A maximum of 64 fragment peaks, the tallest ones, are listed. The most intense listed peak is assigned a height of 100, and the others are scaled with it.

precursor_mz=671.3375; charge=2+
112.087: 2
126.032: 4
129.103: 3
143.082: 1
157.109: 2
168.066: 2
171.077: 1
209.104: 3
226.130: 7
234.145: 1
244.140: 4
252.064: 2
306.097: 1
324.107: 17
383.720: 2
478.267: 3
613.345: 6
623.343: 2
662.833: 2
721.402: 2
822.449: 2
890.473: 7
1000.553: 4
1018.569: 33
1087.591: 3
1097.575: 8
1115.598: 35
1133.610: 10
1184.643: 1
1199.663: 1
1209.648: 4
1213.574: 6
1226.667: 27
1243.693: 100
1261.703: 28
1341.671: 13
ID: RS[+79.9663]PVTSRPFSK
Match confidence: near certain
Modified residues: phosphorylation on S2 | Elemental formula: C55H93N18O19P | Precursor error: +0.2 ppm | Explained intensity: 27% | Protein: Uncharacterized protein (A0A913YK66) | Location: 121-131 | Taxon: Exaiptasia diaphana | Neutral mass: 1340.660 Da | Residues whose order the peaks leave open: R1-S2, P3-V4, S6-R7, P8-F9, S10-K11
Peak identities: [(112.087, "R-NH3 immonium"), (129.103, "y1-H2O"), (226.130, "b2-H3PO4"), (234.145, "y2"), (306.097, "b2-H2O"), (324.107, "b2"), (383.720, "b7-H3PO4++"), (478.267, "y4"), (721.402, "y6"), (822.449, "y7"), (1000.553, "y9-H2O"), (1018.569, "y9"), (1087.591, "y10-H3PO4"), (1341.671, "prec")]

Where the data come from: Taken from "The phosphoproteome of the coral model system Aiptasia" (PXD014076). The origin of the sample is Exaiptasia diaphana. Conditions of this sample: material: whole anemones; extract: TiO2 phosphopeptide enrichment after high pH fractionation. Digested with trypsin. The peak lists were processed by MaxQuant, which moves fragments of known charge to their 1+ m/z.